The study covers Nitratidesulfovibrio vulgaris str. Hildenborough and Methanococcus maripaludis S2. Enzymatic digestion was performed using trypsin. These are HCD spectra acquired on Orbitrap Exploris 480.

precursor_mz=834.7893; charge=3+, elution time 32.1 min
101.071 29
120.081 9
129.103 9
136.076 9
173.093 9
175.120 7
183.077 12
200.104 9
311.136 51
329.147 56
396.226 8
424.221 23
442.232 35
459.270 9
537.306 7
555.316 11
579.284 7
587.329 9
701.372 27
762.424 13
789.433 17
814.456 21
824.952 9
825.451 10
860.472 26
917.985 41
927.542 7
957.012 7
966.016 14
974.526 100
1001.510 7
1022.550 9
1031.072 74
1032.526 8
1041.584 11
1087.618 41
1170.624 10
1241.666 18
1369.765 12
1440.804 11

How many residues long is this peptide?
The peptide is 23 residues long.

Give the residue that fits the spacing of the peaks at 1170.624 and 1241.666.
Delta = 71.042; match: alanine (A) (residue mass 71.037).

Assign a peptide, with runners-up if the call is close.
1. EAQLIIDAAHAKAENLLNQGNLR, 99%

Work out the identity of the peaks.
y18++	974.53
y19++	1031.07
b3	329.15
b3-H2O	311.14
y20++	1087.62
y17++	917.99
b4	442.23
imm(Q)	101.07
y6	701.37
y16++	860.47
b4-H2O	424.22
y7	814.46
y11	1241.67
y14++	789.43
y18-NH3++	966.02
b2-H2O	183.08
y12	1369.77
y9	1041.58
b5	555.32
y13	1440.80
y15++ 13C	825.45
y10	1170.62
y5	587.33
y4	459.27
a2	173.09
y15++	824.95
b19++	1022.55
int. AQ	200.10
y8	927.54
b5-H2O	537.31
y1	175.12

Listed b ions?
b3, b4, b5 and b19.

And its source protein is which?
Cell division initiation protein DivIVA (divIVA, Q72CB0, Nitratidesulfovibrio vulgaris), residues 88 to 110.